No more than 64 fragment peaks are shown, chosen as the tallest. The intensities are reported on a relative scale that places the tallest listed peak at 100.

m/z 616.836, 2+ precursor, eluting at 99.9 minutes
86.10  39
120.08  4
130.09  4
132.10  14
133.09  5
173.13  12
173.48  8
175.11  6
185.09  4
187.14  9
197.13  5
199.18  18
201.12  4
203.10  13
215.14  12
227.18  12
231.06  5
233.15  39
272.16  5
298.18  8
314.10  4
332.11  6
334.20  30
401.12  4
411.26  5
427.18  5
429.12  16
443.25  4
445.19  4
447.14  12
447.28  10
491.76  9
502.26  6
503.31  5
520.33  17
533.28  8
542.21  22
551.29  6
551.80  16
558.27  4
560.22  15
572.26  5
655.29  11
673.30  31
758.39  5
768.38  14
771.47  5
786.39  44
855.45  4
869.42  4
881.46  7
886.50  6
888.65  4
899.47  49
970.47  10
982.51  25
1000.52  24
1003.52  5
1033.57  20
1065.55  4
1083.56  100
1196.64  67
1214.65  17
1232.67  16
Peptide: ILDDDTIITTL (prob. 99%)
Modifications: none
Monoisotopic mass: 1231.6547 Da
Share of listed intensity explained: 60%
Bonds covered: 7 of 10
Protein: Cytoplasmic dynein 1 heavy chain 1 (DYNC1H1, Q14204)
Protein positions: 3760-3770
Observed mass: 1231.657 Da
Fragment annotation: {"b10-H2O": 1083.56, "b8": 899.47, "b7": 786.39, "y2": 233.15, "L/I immonium": 86.10, "b6": 673.30, "y3": 334.20, "b9-H2O": 982.51, "b9": 1000.52, "a2": 199.18, "y1": 132.10, "b7-H2O": 768.38, "internal-TT": 203.10, "b2": 227.18, "internal-DDDT": 447.14, "y2-H2O": 215.14, "b6-H2O": 655.29, "y4": 447.28, "b8-H2O": 881.46, "internal-TT-CO": 175.11, "internal-DDT": 332.11, "internal-DD": 231.06, "b5": 572.26, "a7": 758.39, "internal-DDT-H2O": 314.10, "internal-DTII": 443.25, "internal-DDTI": 445.19, "internal-TT-H2O": 185.09}
Likely also present: TVFDEAIRAVL/2 at m/z 617.35, with b2 201.12, y7 771.47, y8 886.50, b9 1003.52, y9 1033.57

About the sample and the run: Sample species: Homo sapiens. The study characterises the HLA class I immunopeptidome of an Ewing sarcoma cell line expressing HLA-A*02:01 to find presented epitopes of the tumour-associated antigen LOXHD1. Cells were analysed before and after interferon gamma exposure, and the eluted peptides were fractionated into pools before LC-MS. The peptides were analyzed without enzymatic digestion. Spectrometer: Orbitrap Fusion.